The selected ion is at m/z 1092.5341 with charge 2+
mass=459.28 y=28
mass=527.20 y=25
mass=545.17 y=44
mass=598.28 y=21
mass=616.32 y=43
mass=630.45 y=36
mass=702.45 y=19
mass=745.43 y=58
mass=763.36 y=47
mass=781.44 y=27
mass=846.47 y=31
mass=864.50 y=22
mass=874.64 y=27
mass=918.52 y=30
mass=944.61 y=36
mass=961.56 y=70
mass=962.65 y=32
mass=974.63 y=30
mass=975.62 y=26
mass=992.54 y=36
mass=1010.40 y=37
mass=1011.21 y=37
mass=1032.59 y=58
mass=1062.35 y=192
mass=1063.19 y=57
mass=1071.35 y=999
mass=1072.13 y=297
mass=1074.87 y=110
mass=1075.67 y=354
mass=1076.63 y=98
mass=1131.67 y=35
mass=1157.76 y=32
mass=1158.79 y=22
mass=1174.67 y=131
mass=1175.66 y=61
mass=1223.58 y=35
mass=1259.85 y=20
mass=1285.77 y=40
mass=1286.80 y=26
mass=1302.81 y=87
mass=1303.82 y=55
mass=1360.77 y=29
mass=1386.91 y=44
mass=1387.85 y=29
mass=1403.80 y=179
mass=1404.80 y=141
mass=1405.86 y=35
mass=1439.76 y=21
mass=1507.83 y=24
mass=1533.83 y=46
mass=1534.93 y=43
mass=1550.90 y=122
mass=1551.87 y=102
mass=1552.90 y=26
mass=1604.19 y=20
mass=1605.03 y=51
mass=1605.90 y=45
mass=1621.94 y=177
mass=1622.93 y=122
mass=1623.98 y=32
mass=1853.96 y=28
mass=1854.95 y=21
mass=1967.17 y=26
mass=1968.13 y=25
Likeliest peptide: TC[+57.0215]TTVAFTQVNSEDK[+43.0058]GALAK (confidence 90%)
Calculated monoisotopic mass: 2183.0528 Da
Precursor error: +0.4 ppm
Explained intensity: 49%
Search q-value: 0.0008
Annotated peaks:
mass=459.28 y=28 ion=y5
mass=527.20 y=25 ion=unassigned
mass=545.17 y=44 ion=unassigned
mass=598.28 y=21 ion=unassigned
mass=616.32 y=43 ion=b6-H2O
mass=630.45 y=36 ion=y6
mass=702.45 y=19 ion=unassigned
mass=745.43 y=58 ion=y7
mass=763.36 y=47 ion=b7-H2O
mass=781.44 y=27 ion=b7
mass=846.47 y=31 ion=unassigned
mass=864.50 y=22 ion=b8-H2O
mass=874.64 y=27 ion=y8
mass=918.52 y=30 ion=unassigned
mass=944.61 y=36 ion=y9-NH3
mass=961.56 y=70 ion=y9
mass=962.65 y=32 ion=y9 iso1
mass=974.63 y=30 ion=unassigned
mass=975.62 y=26 ion=unassigned
mass=992.54 y=36 ion=b9-H2O
mass=1010.40 y=37 ion=unassigned
mass=1011.21 y=37 ion=unassigned
mass=1032.59 y=58 ion=unassigned
mass=1062.35 y=192 ion=unassigned
mass=1063.19 y=57 ion=unassigned
mass=1071.35 y=999 ion=unassigned
mass=1072.13 y=297 ion=unassigned
mass=1074.87 y=110 ion=unassigned
mass=1075.67 y=354 ion=y10
mass=1076.63 y=98 ion=y10 iso1
mass=1131.67 y=35 ion=unassigned
mass=1157.76 y=32 ion=y11-NH3
mass=1158.79 y=22 ion=y11-NH3 iso1
mass=1174.67 y=131 ion=y11
mass=1175.66 y=61 ion=y11 iso1
mass=1223.58 y=35 ion=b11
mass=1259.85 y=20 ion=unassigned
mass=1285.77 y=40 ion=y12-NH3
mass=1286.80 y=26 ion=y12-NH3 iso1
mass=1302.81 y=87 ion=y12
mass=1303.82 y=55 ion=y12 iso1
mass=1360.77 y=29 ion=unassigned
mass=1386.91 y=44 ion=unassigned
mass=1387.85 y=29 ion=unassigned
mass=1403.80 y=179 ion=y13
mass=1404.80 y=141 ion=y13 iso1
mass=1405.86 y=35 ion=unassigned
mass=1439.76 y=21 ion=b13
mass=1507.83 y=24 ion=unassigned
mass=1533.83 y=46 ion=y14-NH3
mass=1534.93 y=43 ion=y14-NH3 iso1
mass=1550.90 y=122 ion=y14
mass=1551.87 y=102 ion=y14 iso1
mass=1552.90 y=26 ion=unassigned
mass=1604.19 y=20 ion=unassigned
mass=1605.03 y=51 ion=unassigned
mass=1605.90 y=45 ion=unassigned
mass=1621.94 y=177 ion=y15
mass=1622.93 y=122 ion=y15 iso1
mass=1623.98 y=32 ion=unassigned
mass=1853.96 y=28 ion=b17
mass=1854.95 y=21 ion=b17 iso1
mass=1967.17 y=26 ion=unassigned
mass=1968.13 y=25 ion=unassigned

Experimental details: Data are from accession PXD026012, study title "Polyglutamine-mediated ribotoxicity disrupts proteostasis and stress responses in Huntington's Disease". Species in the dataset: Homo sapiens and Mus musculus. Recorded for this sample: method: CID, ion trap MS/MS peak list (MaxQuant). The peptides come from proteins digested with trypsin. Fragments were measured at unit resolution, so match them within 0.5 m/z.